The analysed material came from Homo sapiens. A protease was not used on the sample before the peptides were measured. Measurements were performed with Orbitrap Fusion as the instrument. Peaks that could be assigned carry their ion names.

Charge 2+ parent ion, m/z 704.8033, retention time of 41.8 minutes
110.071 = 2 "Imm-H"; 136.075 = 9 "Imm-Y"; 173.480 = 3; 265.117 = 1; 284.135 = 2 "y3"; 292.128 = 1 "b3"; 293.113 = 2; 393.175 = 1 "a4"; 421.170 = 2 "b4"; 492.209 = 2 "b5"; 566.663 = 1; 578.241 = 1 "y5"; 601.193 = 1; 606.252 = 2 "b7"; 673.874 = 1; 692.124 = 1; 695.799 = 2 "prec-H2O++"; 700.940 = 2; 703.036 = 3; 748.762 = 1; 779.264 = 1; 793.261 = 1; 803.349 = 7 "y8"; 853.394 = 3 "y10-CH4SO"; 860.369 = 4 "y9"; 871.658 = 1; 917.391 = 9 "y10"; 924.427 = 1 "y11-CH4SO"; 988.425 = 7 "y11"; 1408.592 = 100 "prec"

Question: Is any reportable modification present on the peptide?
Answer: Affirmative: oxidation on M12.

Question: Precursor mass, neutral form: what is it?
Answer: Evaluating 2 × (m/z − 1.00728) gives 1407.592 Da.

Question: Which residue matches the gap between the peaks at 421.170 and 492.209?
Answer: A residue mass of 71.037, that of alanine (A), matches the observed gap of 71.039.

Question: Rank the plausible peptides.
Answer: GAYEAGGPGAFM[Oxidation]HGA (confidence 0.99)